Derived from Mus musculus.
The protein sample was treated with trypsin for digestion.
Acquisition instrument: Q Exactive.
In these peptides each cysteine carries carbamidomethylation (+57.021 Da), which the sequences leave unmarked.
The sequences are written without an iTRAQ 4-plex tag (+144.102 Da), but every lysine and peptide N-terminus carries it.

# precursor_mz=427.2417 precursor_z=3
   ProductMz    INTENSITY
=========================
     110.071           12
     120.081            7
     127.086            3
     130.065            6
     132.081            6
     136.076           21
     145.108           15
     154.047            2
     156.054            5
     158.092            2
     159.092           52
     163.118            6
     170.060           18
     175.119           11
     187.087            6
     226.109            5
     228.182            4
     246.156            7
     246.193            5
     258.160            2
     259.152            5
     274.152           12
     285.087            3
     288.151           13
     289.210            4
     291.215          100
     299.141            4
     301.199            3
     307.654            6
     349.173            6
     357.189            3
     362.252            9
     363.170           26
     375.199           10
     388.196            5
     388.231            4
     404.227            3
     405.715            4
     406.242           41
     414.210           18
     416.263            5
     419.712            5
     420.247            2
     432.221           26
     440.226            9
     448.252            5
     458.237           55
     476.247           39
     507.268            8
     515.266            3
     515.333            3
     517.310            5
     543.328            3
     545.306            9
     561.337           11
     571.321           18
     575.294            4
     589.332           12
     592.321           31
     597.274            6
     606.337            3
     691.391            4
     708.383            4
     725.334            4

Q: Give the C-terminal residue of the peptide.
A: Lysine, K.

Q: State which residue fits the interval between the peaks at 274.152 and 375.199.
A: The spacing of 101.047 matches threonine (T), whose residue mass is 101.048.

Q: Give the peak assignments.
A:
145.108 tag ion
159.092 imm W
246.156 a1
274.152 b1
288.151 y3-NH3++
291.215 y1
357.189 b2-H2O
375.199 b2
388.231 y2-H2O
406.242 y2
448.252 a3
458.237 b3-H2O
476.247 b3
561.337 a4
571.321 b4-H2O
575.294 y3-NH3
589.332 b4
592.321 y3
691.391 y4

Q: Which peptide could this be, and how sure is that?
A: ETTIVWDK
P(correct): 99%
Alternatives: none

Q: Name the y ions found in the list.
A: y1, y2, y3 and y4.